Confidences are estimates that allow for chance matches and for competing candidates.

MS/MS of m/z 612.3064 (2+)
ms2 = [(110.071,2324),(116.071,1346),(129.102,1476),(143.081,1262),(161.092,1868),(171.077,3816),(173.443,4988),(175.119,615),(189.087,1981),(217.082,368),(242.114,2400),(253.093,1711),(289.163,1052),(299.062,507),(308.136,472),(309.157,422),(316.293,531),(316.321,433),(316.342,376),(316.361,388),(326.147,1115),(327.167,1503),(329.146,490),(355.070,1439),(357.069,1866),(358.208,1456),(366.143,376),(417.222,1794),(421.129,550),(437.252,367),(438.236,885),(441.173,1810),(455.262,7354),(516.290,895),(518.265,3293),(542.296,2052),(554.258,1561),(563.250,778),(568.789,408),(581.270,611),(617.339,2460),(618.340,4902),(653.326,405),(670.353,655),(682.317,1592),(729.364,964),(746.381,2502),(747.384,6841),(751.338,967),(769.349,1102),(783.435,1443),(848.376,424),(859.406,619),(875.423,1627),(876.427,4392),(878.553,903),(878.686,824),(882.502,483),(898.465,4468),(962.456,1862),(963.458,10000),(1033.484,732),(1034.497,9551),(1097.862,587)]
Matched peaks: imm H = 110.071 | y1-18 = 129.102 | a2 = 161.092 | b2-18 = 171.077 | b2 = 189.087 | internal HD = 253.093 | b3-18 = 308.136 | internal PPN = 309.157 | b3 = 326.147 | y6-17^2 = 327.167 | y3 = 358.208 | y4-18 = 437.252 | y4-17 = 438.236 | b4 = 441.173 | y4 = 455.262 | y9^2 = 518.265 | y5 = 542.296 | b5 = 554.258 | y10^2 = 568.789 | y6-17 = 653.326 | y6 = 670.353 | b6 = 682.317 | b7-18 = 751.338 | b7 = 769.349 | y7 = 783.435 | y8 = 898.465 | b9 = 963.458
Best hit: STHDLQSPPNK
Posterior probability: 0.99
Monoisotopic mass: 1222.5942 Da | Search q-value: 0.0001 | Protein match: Regulator of G-protein signaling 3 (RGS3, P49796) | Protein's organism: Homo sapiens | Neutral mass: 1222.598 Da | Order not shown by the fragments: N10-K11
Probably mixed in: STASEETVQNR (2+, m/z 611.29): y1 = 175.119 | y2 = 289.163 | y3 = 417.222 | y4 = 516.290 | y5 = 617.339 | y6 = 746.381 | y7 = 875.423 | y8 = 962.456

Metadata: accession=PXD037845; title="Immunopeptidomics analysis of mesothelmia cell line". The sample was taken from Homo sapiens. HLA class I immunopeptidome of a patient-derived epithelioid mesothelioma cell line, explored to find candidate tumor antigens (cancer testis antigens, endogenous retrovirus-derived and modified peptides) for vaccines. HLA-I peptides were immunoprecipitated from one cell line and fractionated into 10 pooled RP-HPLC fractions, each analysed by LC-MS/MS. Protease: none. Instrument used: Orbitrap Fusion.